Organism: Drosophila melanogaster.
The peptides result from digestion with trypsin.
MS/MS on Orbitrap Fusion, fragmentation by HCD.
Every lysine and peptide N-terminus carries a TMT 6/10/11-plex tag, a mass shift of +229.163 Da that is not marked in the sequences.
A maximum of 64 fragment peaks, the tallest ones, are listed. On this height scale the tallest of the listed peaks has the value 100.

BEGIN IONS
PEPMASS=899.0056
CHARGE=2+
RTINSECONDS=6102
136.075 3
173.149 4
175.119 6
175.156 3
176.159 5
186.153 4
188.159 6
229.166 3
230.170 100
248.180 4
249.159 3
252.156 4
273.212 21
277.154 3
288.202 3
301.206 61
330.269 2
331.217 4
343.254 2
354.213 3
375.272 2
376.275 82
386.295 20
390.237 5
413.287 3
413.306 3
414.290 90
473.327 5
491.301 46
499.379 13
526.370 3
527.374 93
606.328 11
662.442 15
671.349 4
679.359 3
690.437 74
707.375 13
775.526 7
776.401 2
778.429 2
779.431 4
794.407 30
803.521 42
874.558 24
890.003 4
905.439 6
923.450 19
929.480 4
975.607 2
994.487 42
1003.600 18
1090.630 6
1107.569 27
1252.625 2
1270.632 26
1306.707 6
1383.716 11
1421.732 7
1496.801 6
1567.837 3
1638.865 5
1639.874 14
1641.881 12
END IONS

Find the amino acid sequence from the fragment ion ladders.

The precursor ion (m/z 899.0056, charge 2+) has a neutral mass of 1795.997 Da.

y-ion series, C-terminus onward, starting at 19.018 (water plus a proton):
y1 376.275: +357.257 = K(+229.16)
y2 491.301: +115.026 = D
y3 606.328: +115.027 = D
y4 707.375: +101.047 = T
y5 794.407: +87.032 = S
y6 923.450: +129.043 = E
y7 994.487: +71.037 = A
y8 1107.569: +113.082 = L/I
y9 1270.632: +163.063 = Y
y10 1383.716: +113.084 = L/I
y11 1496.801: +113.085 = L/I
The whole peptide (MH+) lies 300.20 above the last y ion, matching A with the terminal +229.16

b ladder (N-terminus first), start = proton (1.007):
b1 301.206: +300.199 = A with the terminal +229.16
b2 414.290: +113.084 = L/I
b3 527.374: +113.084 = L/I
b4 690.437: +163.063 = Y
b5 803.521: +113.084 = L/I
b6 874.558: +71.037 = A
b7 1003.600: +129.042 = E
b8 1090.630: +87.030 = S
b10 1306.707: +216.077 = possibly C + L/I, or D + T, or E + S
b11 1421.732: +115.025 = D
Last b -> MH+ - H2O (whole peptide): 357.26 = K(+229.16)

Peptide: ALLYLAESTDDK | calculated mass: 1795.997 Da. The steps do not tell L from I, so the letters chosen there are not shown by the ladders.

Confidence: 99%
Fragment assignments:
230.170 → intact tag
527.374 → b3
414.290 → b2
376.275 → y1
690.437 → b4
301.206 → b1
491.301 → y2
803.521 → b5
994.487 → y7
794.407 → y5
1107.569 → y8
1270.632 → y9
874.558 → b6
273.212 → a1
386.295 → a2
923.450 → y6
1003.600 → b7
662.442 → a4
499.379 → a3
707.375 → y4
606.328 → y3
1383.716 → y10
1421.732 → b11
775.526 → a5
1090.630 → b8
905.439 → y6-H2O
1306.707 → b10
1496.801 → y11
390.237 → int(LLY)
890.003 → prec-H2O^2+
277.154 → int(LY)
136.075 → imm Y
249.159 → int(LY-CO)
1252.625 → y9-H2O
975.607 → a7
776.401 → y5-H2O